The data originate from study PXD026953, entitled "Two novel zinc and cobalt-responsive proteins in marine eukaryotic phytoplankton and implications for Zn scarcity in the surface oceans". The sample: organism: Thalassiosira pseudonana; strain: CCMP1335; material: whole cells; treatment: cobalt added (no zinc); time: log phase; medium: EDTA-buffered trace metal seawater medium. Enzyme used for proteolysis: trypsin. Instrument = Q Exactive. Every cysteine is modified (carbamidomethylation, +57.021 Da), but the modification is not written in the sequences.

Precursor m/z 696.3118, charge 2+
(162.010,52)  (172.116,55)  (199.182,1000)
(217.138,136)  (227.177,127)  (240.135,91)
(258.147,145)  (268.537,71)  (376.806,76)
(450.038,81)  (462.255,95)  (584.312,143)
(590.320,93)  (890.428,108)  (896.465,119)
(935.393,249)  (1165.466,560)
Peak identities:
  199.18 a_2
  227.18 b_2
  258.15 y_2-H2O
  462.26 y_4
  590.32 y_6
  935.39 y_9
  1165.47 y_11
Leading candidate: LLDDDDDGASVEK [highly likely]
Chemical formula: C56H90N14O27 | Precursor error: -0.7 ppm | Backbone bonds with an ion: 4 of 12 | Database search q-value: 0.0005 | Source protein: SUN domain-containing protein (THAPSDRAFT_25077, B8CDR2) | Location: 71-83 | Precursor neutral mass: 1390.609 Da | Residues the ladder does not order: G8-A9, S10-K13